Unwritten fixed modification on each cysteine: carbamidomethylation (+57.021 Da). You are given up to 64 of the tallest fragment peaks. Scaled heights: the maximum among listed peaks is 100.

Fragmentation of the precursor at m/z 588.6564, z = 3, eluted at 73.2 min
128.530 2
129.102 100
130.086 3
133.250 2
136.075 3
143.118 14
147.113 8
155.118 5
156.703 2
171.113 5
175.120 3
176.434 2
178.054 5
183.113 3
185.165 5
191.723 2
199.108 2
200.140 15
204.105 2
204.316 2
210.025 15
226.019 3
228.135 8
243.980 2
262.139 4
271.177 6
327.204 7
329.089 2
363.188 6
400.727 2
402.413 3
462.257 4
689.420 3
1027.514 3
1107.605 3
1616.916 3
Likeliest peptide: AKAVGTEDGFVKVVTDK
Probability correct: 0.99
Chemical formula: C78H130N20O26
Monoisotopic mass: 1762.9465 Da
Precursor mass error: +0.5 ppm
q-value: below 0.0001
From protein: Dihydrolipoyl dehydrogenase (LtaPh_3235200, A0A640KRD1)
Species: Leishmania tarentolae
Observed mass: 1762.947 Da
Ions assigned: y1-H2O 129.102; y1-NH3 130.086; y1 147.113; b2-NH3 183.113; b2 200.140; int(AVG) 228.135; y2 262.139; b3 271.177; y3 363.188; y4 462.257; y6 689.420; y10 1107.605

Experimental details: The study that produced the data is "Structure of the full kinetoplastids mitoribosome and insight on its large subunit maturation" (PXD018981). Species in the dataset: Leishmania tarentolae and Trypanosoma cruzi cruzi. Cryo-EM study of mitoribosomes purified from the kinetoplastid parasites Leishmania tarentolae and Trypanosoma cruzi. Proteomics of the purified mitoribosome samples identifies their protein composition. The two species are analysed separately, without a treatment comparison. The proteins had been digested by trypsin. The peptides were measured on Q Exactive.